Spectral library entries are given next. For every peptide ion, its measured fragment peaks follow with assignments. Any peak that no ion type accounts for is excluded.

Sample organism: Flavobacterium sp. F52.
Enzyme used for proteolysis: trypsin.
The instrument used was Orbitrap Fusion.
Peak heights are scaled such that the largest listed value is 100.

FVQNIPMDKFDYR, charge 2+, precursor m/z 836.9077
(338.182,39) = y2
(342.181,6) = int. IPM
(375.200,18) = b3
(472.219,8) = b4-NH3
(489.242,39) = b4
(574.332,38) = a5
(585.302,6) = b5-NH3
(600.270,7) = y4
(602.327,55) = b5
(649.809,8) = y10++
(705.328,12) = y11-NH3++
(713.841,37) = y11++
(728.370,12) = y5
(763.379,6) = y12++
(763.878,9) = y12++ isotope
(828.393,26) = prec-NH3++
(1071.488,100) = y8
(1335.645,5) = b11
Assignment confidence: 99%

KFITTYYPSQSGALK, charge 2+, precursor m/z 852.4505
(276.170,11) = b2
(361.260,11) = a3
(389.253,33) = b3
(475.289,24) = y5
(490.299,8) = b4
(573.338,14) = b5-H2O
(591.351,41) = b5
(606.309,13) = b10-H2O++
(690.379,13) = y7
(722.857,9) = b13++
(723.358,10) = b13++ isotope
(754.412,24) = b6
(787.425,100) = y8
(843.949,39) = prec-NH3++
(917.475,41) = b7
(950.497,35) = y9
(1113.546,10) = y10
(1315.644,10) = y12
Assignment confidence: 99%

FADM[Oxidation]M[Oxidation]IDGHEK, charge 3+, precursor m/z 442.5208
(334.105,14) = int. ADM[Oxidation]
(391.195,8) = y7-CH4SO++
(421.184,19) = prec-CH4SO+++
(423.190,8) = y7++
(464.710,13) = y8-CH4SO++
(470.235,46) = y4
(481.169,24) = b4
(496.711,51) = y8++
(522.221,55) = y9-CH4SO++
(545.215,13) = y9-H2O++
(554.226,56) = y9++
(557.743,85) = y10-CH4SO++
(564.207,8) = b5-CH4SO
(580.732,8) = y10-H2O++
(581.236,15) = y10-NH3++
(585.260,100) = y5
(589.738,45) = y10++
(628.205,11) = b5
(698.343,59) = y6
(781.381,10) = y7-CH4SO
(845.367,11) = y7
Assignment confidence: 99%

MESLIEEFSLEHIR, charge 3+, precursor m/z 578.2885
(233.097,8) = a2
(259.092,7) = int. EE
(261.093,25) = b2
(288.202,9) = y2
(312.156,13) = int. ESL-H2O
(314.209,8) = int. SLI
(330.111,9) = b3-H2O
(330.167,12) = int. ESL
(348.123,25) = b3
(425.262,43) = y3
(442.240,7) = y7-H2O++
(443.194,9) = b4-H2O
(443.249,20) = int. ESLI
(451.248,8) = y7++
(461.202,8) = b4
(506.763,9) = y8-H2O++
(515.766,7) = y8++
(536.292,6) = y4-H2O
(554.302,65) = y4
(571.284,22) = y9-H2O++
(580.290,27) = y9++
(580.791,28) = y9++ isotope
(636.832,53) = y10++
(667.387,36) = y5
(693.377,10) = y11++
(736.890,26) = y12++
(737.391,30) = y6-NH3
(754.420,100) = y6
(792.401,9) = y13-H2O++
(801.411,14) = y13++
(901.486,75) = y7
(1030.529,46) = y8
(1141.562,7) = y9-H2O
(1159.574,39) = y9
Assignment confidence: 99%

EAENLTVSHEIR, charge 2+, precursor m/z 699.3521
(288.206,8) = y2
(417.253,7) = y3
(444.171,14) = b4
(477.775,19) = y8++
(529.261,6) = a5
(534.790,8) = y9++
(539.246,11) = b5-H2O
(554.300,27) = y4
(557.256,12) = b5
(590.305,6) = y10-H2O++
(590.807,8) = y10-NH3++
(591.304,9) = y10-NH3++ isotope
(599.316,17) = y10++
(626.323,6) = y11-NH3++
(634.835,18) = y11++
(640.293,10) = b6-H2O
(641.335,96) = y5
(658.302,6) = b6
(690.347,56) = prec-H2O++
(690.846,69) = prec-NH3++
(740.406,58) = y6
(757.358,5) = b7
(841.449,100) = y7
(954.533,19) = y8
(1051.534,4) = y9-NH3
(1068.578,13) = y9
(1197.636,5) = y10
Assignment confidence: 99%